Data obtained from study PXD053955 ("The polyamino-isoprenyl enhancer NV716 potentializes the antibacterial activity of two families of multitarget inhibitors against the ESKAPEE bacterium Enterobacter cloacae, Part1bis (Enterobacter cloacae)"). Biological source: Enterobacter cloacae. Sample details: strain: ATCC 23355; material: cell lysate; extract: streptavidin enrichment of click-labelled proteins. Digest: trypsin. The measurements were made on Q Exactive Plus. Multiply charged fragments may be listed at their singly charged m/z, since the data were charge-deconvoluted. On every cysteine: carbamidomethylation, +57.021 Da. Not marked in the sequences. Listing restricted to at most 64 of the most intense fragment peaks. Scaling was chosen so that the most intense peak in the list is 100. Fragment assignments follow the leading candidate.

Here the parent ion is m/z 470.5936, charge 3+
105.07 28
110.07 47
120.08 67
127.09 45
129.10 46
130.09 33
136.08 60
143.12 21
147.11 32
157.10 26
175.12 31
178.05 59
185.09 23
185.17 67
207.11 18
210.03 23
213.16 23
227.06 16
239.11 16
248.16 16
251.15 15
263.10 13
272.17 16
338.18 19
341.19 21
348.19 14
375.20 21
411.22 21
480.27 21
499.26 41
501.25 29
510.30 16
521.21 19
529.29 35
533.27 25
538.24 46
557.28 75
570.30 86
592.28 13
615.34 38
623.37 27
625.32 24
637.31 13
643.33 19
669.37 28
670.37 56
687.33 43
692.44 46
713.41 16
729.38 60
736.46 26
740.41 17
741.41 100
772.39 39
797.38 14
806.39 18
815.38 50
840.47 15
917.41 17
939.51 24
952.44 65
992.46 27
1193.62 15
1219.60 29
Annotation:
* 147.11 = y1
* 341.19 = y3
* 499.26 = y5
* 570.30 = y6
* 669.37 = y7
* 740.41 = y8
* 557.28 = b4
* 670.37 = b5
* 741.41 = b6
* 840.47 = b7
* 129.10 = y1-H2O
* 130.09 = y1-NH3
* 529.29 = a4
* 713.41 = a6
* 110.07 = imm. H
Peptide: DRWVIAVAGTHGK
P(correct): 0.99
Mods: none
Elemental formula: C63H100N20O17
Mass error: +1.0 ppm
Matched intensity: 31%
Bonds covered: 7 of 12
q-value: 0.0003
Neutral mass: 1408.759 Da